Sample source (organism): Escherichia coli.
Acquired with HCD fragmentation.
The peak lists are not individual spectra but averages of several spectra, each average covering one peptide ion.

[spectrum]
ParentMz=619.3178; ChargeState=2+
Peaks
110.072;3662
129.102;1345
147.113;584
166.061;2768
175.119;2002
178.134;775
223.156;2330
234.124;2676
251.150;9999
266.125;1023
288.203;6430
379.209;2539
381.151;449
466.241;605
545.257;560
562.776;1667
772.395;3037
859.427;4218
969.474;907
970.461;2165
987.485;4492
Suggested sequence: LHQSPTGNDIR (0.99)
Mods: none; Theoretical neutral mass: 1236.6211 Da; Explained intensity: 83%; Backbone bonds with an ion: 6 of 10; Protein match: Mechanosensing system component YbdG (ybdG, P0AAT4)
Ion assignments: 110.072 imm H; 175.119 y1; 223.156 a2; 251.150 b2; 266.125 HQ internal; 288.203 y2; 379.209 b3; 466.241 b4; 562.776 y10 2+; 772.395 y7; 859.427 y8; 969.474 y9-H2O; 970.461 y9-NH3; 987.485 y9